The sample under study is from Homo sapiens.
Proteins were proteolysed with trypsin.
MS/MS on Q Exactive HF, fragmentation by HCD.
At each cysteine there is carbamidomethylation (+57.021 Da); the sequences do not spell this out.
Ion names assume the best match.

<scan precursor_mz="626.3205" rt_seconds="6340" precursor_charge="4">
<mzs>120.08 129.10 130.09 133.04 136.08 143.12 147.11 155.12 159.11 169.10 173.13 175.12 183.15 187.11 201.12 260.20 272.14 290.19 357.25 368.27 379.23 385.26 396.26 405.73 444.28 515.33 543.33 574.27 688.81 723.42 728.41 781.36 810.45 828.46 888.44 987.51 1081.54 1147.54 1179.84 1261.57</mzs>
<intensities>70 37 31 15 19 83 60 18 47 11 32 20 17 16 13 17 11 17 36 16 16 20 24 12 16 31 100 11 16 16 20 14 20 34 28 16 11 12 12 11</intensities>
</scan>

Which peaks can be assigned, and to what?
{"imm(F)": 120.08, "y1-H2O": 129.10, "y1-NH3": 130.09, "imm(C(cam))": 133.04, "y1": 147.11, "b1": 155.12, "SV-CO internal": 159.11, "SV-H2O internal": 169.10, "SI-CO internal": 173.13, "SV internal": 187.11, "SI internal": 201.12, "y2": 260.20, "y3": 357.25, "a4": 368.27, "b4-NH3": 379.23, "b4": 396.26, "b8-H2O++": 405.73, "y4": 444.28, "a5": 515.33, "b5": 543.33, "y9++": 574.27, "b7-H2O": 723.42, "y6": 728.41, "y13++": 781.36, "b8-H2O": 810.45, "b8": 828.46, "y7": 888.44, "y8": 987.51, "y9": 1147.54, "y10": 1261.57}

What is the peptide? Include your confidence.
[+26.0157]-KGIAFPTSISVNNCVCHFSPLK (high, 90%)